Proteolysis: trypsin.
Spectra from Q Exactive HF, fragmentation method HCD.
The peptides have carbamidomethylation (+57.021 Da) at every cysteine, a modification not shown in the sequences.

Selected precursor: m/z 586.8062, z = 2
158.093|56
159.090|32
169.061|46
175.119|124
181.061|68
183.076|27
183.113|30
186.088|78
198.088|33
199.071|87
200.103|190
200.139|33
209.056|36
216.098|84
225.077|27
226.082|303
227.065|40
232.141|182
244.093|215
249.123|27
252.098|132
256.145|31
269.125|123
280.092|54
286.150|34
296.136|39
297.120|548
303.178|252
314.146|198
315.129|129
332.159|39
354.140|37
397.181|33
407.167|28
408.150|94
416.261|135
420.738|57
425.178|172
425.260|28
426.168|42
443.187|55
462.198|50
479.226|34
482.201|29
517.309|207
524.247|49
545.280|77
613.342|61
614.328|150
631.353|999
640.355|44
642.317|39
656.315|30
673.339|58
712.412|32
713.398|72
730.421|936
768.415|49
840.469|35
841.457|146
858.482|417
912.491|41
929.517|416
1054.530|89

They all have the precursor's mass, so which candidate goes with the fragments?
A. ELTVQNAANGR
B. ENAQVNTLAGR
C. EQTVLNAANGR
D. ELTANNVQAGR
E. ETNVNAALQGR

Candidate B.

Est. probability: 0.99
Peak labels:
- 158.093: y1-NH3
- 175.119: y1
- 186.088: NA internal
- 200.103: AQ internal
- 216.098: a2
- 226.082: b2-H2O
- 227.065: b2-NH3
- 232.141: y2
- 244.093: b2
- 286.150: y3-NH3
- 297.120: b3-H2O
- 303.178: y3
- 314.146: NAQ internal
- 315.129: b3
- 416.261: y4
- 420.738: y8-H2O^2+
- 425.178: b4-H2O
- 443.187: b4
- 517.309: y5
- 524.247: b5-H2O
- 613.342: y6-H2O
- 614.328: y6-NH3
- 631.353: y6
- 712.412: y7-H2O
- 713.398: y7-NH3
- 730.421: y7
- 840.469: y8-H2O
- 841.457: y8-NH3
- 858.482: y8
- 912.491: y9-NH3
- 929.517: y9